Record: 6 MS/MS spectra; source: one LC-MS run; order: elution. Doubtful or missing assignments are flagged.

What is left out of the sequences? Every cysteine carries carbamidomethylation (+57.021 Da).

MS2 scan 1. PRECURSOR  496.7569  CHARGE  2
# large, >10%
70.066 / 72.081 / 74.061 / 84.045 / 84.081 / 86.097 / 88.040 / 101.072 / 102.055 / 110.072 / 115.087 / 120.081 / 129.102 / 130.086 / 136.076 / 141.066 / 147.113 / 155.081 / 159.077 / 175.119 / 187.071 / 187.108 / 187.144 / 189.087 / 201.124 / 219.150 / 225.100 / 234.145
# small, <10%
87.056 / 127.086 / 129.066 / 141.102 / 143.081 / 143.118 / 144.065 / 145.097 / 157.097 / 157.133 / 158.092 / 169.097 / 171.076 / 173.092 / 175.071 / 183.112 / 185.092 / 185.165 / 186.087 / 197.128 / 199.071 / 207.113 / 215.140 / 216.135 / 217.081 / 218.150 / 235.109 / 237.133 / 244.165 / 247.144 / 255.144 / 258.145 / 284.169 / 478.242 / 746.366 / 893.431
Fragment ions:
mz,ion
147.113,y1
746.366,y6
893.431,y7
247.144,b2
129.102,y1-H2O
130.086,y1-NH3
258.145,y2-H2O
219.150,a2
72.081,Imm-V
84.045,Imm-E-H2O
84.081,Imm-K-NH3
86.097,Imm-L/I
87.056,Imm-N
88.040,Imm-D
101.072,Imm-Q
102.055,Imm-E
120.081,Imm-F
Possible peptides:
1) VFNDIQEK - medium

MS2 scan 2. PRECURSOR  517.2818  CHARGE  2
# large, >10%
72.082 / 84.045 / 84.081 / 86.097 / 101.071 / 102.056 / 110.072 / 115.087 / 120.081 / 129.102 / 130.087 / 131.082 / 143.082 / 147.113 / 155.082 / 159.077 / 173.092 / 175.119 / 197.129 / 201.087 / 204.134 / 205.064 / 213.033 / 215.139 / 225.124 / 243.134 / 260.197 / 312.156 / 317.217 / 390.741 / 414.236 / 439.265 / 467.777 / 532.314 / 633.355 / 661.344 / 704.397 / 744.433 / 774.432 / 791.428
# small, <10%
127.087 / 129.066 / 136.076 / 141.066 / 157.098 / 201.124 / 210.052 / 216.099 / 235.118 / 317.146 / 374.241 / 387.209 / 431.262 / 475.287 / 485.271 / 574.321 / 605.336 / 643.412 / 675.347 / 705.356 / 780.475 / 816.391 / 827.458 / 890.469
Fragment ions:
mz,ion
147.113,y1
204.134,y2
317.217,y3
431.262,y4
532.314,y5
633.355,y6
704.397,y7
791.428,y8
243.134,b2
129.102,y1-H2O
130.087,y1-NH3
414.236,y4-NH3
387.209,y8-H2O++
225.124,b2-H2O
312.156,b3-H2O
102.056,a1
215.139,a2
131.082,int. SA-CO
141.066,int. SA-H2O
155.082,int. AT-H2O
159.077,int. SA
173.092,int. AT
201.124,int. LS
216.099,int. TN
317.146,int. TTN
84.045,Imm-E-H2O
84.081,Imm-K-NH3
86.097,Imm-L/I
Possible peptides:
1) ELSATTNIGK - high
Modified residues: none; Error: +3.8 ppm
Apparently also in the isolation window: VGPHAAQILK, charge 2, m/z 517.31; its peaks: b2 157.098, y2 260.197, y6 643.412, b7 661.344, b8 774.432, y7 780.475

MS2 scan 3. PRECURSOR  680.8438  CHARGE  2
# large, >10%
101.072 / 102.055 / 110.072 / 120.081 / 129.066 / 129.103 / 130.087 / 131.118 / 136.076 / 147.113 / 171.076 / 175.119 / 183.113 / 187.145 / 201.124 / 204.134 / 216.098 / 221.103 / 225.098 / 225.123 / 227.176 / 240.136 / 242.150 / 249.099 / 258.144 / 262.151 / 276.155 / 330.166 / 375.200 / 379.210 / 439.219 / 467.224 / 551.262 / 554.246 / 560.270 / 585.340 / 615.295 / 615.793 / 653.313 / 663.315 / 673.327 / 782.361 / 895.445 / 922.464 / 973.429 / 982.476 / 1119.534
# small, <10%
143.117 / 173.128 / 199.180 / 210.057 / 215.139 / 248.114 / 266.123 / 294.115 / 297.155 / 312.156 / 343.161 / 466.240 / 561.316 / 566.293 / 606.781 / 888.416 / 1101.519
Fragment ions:
mz,ion
147.113,y1
276.155,y2
439.219,y3
554.246,y4
653.313,y5
782.361,y6
895.445,y7
982.476,y8
1119.534,y9
560.270,y9++
242.150,b2
379.210,b3
466.240,b4
922.464,b8
129.103,y1-H2O
130.087,y1-NH3
258.144,y2-H2O
1101.519,y9-H2O
551.262,y9-H2O++
615.295,y10-H2O++
615.793,y10-NH3++
225.123,b2-NH3
561.316,b5-H2O
173.128,int. SI-CO
183.113,int. SI-H2O
201.124,int. SI
225.098,int. HS
266.123,int. QH
312.156,int. SIE-H2O
330.166,int. SIE
467.224,int. HSIE
101.072,Imm-Q
102.055,Imm-E
110.072,Imm-H
136.076,Imm-Y
Possible peptides:
1) IQHSIEVDYEK - high
Modified residues: none; Error: +4.4 ppm

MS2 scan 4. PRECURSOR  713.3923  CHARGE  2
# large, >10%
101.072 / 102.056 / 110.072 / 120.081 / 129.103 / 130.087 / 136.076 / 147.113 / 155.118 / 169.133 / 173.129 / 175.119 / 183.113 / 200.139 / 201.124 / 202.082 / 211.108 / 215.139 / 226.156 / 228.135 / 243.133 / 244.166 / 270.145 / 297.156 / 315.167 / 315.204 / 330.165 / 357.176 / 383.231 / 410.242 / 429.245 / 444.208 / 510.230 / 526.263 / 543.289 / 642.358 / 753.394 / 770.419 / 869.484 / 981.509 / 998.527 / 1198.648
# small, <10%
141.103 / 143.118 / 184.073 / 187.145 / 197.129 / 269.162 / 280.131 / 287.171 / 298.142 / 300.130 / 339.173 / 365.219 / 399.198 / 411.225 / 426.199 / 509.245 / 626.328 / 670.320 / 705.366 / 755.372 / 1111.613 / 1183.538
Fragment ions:
mz,ion
147.113,y1
244.166,y2
315.204,y3
429.245,y4
543.289,y5
642.358,y6
770.419,y7
869.484,y8
998.527,y9
1111.613,y10
1198.648,y11
228.135,b2
315.167,b3
129.103,y1-H2O
130.087,y1-NH3
226.156,y2-H2O
526.263,y5-NH3
753.394,y7-NH3
981.509,y9-NH3
211.108,b2-NH3
297.156,b3-H2O
298.142,b3-NH3
410.242,b4-H2O
411.225,b4-NH3
200.139,a2
287.171,a3
173.129,int. SI-CO
183.113,int. SI-H2O
184.073,int. NS-H2O
201.124,int. SI
202.082,int. NS
215.139,int. IE-CO
243.133,int. IE
300.130,int. NNA
330.165,int. SIE
357.176,int. EVQ
399.198,int. VNNA
444.208,int. NSIE
101.072,Imm-Q
102.056,Imm-E
Possible peptides:
1) LNSIEVQVNNAPK - high
Modified residues: none; Error: +5.4 ppm

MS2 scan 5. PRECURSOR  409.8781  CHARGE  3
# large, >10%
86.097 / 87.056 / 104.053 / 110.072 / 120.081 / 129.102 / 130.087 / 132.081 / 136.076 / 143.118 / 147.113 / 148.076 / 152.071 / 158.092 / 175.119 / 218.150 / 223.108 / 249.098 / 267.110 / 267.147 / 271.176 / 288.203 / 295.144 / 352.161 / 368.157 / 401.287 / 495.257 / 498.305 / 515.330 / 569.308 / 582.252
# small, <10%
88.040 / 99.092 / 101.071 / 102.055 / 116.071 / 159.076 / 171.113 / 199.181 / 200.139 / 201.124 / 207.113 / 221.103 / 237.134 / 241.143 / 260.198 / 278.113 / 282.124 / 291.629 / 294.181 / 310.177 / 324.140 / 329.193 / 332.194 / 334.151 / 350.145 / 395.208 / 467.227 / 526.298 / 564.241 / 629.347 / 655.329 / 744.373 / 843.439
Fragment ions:
mz,ion
175.119,y1
288.203,y2
401.287,y3
515.330,y4
368.157,b3
467.227,b4
582.252,b5
291.629,b5++
158.092,y1-NH3
271.176,y2-NH3
498.305,y4-NH3
629.347,y5-NH3
744.373,y6-NH3
843.439,y7-NH3
350.145,b3-H2O
564.241,b5-H2O
237.134,int. HV
249.098,int. EH-H2O
267.110,int. EH
352.161,int. HVD
86.097,Imm-L/I
87.056,Imm-N
88.040,Imm-D
102.055,Imm-E
104.053,Imm-M
110.072,Imm-H
Possible peptides:
1) TEHVDMNLLR - high
Modified residues: none; Error: +3.8 ppm

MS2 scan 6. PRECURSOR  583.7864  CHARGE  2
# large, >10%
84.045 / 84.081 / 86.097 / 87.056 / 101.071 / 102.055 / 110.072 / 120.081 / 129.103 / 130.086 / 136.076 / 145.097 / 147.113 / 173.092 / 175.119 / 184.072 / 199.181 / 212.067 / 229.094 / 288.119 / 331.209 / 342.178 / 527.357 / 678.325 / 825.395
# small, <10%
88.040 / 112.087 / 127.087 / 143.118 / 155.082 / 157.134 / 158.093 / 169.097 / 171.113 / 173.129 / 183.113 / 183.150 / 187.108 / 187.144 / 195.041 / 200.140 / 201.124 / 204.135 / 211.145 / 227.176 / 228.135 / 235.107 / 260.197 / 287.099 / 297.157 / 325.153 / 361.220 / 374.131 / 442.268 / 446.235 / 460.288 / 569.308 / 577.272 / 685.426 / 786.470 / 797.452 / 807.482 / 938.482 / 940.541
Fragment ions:
mz,ion
175.119,y1
331.209,y3
446.235,y4
577.272,y5
678.325,y6
825.395,y7
938.482,y8
229.094,b2
342.178,b3
158.093,y1-NH3
212.067,b2-NH3
325.153,b3-NH3
87.056,a1
200.140,int. NL-CO
228.135,int. NL
86.097,Imm-L/I
88.040,Imm-D
112.087,Imm-R-NH3
120.081,Imm-F
Possible peptides:
1) NNLFTMDGVR - high
Modified residues: none; Error: +2.8 ppm

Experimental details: The study's record names Caenorhabditis elegans and Homo sapiens. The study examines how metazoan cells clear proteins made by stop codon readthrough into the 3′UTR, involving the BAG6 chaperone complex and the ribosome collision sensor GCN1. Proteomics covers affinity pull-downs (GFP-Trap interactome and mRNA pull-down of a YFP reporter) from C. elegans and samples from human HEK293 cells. Worm lysates were used for GFP-Trap or UV-crosslinked biotinylated-probe mRNA pull-down. Bound proteins were digested on-bead with the iST kit (trypsin) and measured label-free on a Q Exactive HF. The proteins had been digested by trypsin. Instrument: Q Exactive HF, HCD.